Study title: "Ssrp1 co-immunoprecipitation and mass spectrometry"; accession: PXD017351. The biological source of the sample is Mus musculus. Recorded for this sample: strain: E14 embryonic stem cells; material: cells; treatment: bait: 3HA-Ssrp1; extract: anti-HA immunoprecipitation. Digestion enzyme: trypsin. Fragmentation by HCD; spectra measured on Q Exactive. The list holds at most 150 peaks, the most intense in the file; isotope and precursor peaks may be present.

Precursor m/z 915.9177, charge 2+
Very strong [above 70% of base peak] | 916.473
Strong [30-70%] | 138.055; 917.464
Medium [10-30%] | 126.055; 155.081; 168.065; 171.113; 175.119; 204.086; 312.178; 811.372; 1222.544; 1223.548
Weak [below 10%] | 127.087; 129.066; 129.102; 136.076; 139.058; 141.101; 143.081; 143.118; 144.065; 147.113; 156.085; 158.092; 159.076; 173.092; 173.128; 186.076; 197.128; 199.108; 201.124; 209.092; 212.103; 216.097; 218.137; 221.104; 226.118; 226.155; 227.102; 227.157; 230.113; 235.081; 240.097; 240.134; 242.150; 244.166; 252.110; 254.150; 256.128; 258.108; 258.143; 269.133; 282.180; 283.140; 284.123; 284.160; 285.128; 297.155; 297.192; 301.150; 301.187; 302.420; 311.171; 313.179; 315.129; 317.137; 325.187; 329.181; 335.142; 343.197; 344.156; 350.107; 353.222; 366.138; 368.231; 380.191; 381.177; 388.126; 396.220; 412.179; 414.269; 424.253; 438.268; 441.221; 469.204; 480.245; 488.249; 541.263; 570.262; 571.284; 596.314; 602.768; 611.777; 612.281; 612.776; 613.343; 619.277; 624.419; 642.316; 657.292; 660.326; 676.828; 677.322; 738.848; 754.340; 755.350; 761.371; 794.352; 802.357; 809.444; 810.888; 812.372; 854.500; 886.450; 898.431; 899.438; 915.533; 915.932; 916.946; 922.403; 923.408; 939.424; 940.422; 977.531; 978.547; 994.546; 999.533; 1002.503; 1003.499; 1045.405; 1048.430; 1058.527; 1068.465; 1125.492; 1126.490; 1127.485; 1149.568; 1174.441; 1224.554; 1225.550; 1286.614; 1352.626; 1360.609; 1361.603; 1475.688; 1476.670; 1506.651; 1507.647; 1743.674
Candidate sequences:
1. EPEPGVPGEQGPSEEHR: confident, 99%
Molecular formula: C76H115N23O30 | Theoretical neutral mass: 1829.8180 Da | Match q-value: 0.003 | Precursor neutral mass: 1829.821 Da | Stretches of unproven order: E1-P2, P4-V6
Labelled peaks: 158.092 [y(1)-NH3]; 175.119 [y(1)]; 199.108 [a(2)]; 209.092 [b(2)-H2O]; 227.102 [b(2)]; 254.150 [internal PGV]; 283.140 [internal QGP]; 284.123 [internal EPG]; 285.128 [internal EPG M+1]; 311.171 [internal GVPG]; 312.178 [y(2)]; 313.179 [y(2) M+1]; 315.129 [internal GEQ]; 381.177 [internal PEPG]; 441.221 [y(3)]; 469.204 [internal PGEQG]; 480.245 [internal PEPGV]; 570.262 [y(4)]; 602.768 [y(11)-H2O(2+)]; 611.777 [y(11)(2+)]; 612.281 [y(11)(2+) M+1]; 657.292 [y(5)]; 754.340 [y(6)]; 755.350 [y(6) M+1]; 794.352 [y(7)-NH3]; 811.372 [y(7)]; 812.372 [y(7) M+1]; 922.403 [y(8)-NH3]; 923.408 [y(8)-NH3 M+1]; 939.424 [y(8)]; 940.422 [y(8) M+1]; 1068.465 [y(9)]; 1125.492 [y(10)]; 1126.490 [y(10) M+1]; 1127.485 [y(10) M+2]; 1222.544 [y(11)]; 1223.548 [y(11) M+1]; 1224.554 [y(11) M+2]; 1225.550 [y(11) M+3]; 1360.609 [y(13)-H2O]; 1361.603 [y(13)-H2O M+1]; 1475.688 [y(14)]